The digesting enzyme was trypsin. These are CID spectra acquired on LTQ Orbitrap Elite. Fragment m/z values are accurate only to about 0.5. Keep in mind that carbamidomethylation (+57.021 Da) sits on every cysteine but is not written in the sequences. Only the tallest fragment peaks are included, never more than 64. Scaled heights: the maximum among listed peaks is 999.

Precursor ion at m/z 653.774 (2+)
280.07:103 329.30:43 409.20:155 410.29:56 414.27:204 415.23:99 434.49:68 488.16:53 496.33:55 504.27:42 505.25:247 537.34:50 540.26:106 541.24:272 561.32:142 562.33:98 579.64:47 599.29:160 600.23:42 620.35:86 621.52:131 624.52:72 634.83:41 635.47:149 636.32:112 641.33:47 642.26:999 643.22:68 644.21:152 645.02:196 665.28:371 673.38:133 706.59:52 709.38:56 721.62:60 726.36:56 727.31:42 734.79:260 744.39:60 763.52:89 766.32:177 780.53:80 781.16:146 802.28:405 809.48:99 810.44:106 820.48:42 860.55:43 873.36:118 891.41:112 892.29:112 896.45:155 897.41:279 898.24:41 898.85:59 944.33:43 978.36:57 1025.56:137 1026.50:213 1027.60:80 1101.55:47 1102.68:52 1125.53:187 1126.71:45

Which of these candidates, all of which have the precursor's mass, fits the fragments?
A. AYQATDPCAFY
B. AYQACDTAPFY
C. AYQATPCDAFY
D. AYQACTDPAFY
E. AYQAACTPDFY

E, namely AYQAACTPDFY. b and y ion matches: 6 for A, 8 for B, 6 for C, 7 for D and 12 for E.

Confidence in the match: firm, 99%
Annotation: [(329.30, "y_2"), (488.16, "b_5-NH3"), (505.25, "b_5"), (541.24, "y_4"), (642.26, "y_5"), (643.22, "y_5 iso1"), (645.02, "precursor-H2O 2+"), (665.28, "b_6"), (766.32, "b_7"), (802.28, "y_6"), (873.36, "y_7"), (944.33, "y_8"), (978.36, "b_9"), (1125.53, "b_10"), (1126.71, "b_10 iso1")]